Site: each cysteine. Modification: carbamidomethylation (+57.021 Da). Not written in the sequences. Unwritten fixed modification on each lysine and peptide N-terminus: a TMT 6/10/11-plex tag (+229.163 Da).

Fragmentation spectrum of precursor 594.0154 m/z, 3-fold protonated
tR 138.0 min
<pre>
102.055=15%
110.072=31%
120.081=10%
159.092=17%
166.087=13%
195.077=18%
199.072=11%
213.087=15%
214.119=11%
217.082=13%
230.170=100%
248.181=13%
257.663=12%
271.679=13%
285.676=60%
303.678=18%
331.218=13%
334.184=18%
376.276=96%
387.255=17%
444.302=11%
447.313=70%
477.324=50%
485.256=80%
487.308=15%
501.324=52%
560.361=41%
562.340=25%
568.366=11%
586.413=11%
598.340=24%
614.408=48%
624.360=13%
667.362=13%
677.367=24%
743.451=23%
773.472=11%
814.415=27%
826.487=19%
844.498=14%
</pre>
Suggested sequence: TLGIETVGGVM[Oxidation]TK, almost certain, 99%
Modifications: oxidation on M11; Precursor mass error: +1.5 ppm; Share of listed intensity explained: 50%; Backbone bonds with an ion: 9 of 12; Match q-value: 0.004; From protein: Heat shock protein 70 (EMIHUDRAFT_442092, R1F8P6); Specificity: one end was not made by the enzyme; Order taken from the database: V7-V10
Peaks accounted for: whole tag (230.170) | y1 (376.276) | b3 (501.324) | y2 (477.324) | b4 (614.408) | y3-CH4SO (560.361) | b5 (743.451) | b6-H2O (826.487) | y3-H2O^2 (303.678) | imm(E) (102.055) | b6 (844.498) | b1 (331.218) | y3 (624.360) | a4 (586.413) | y6-CH4SO (773.472) | int. VGG (214.119) | b2 (444.302)

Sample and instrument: Organism of origin: Emiliania huxleyi. The enzyme used for digestion was trypsin. The measurements used Q Exactive HF as the mass spectrometer and HCD for fragmentation.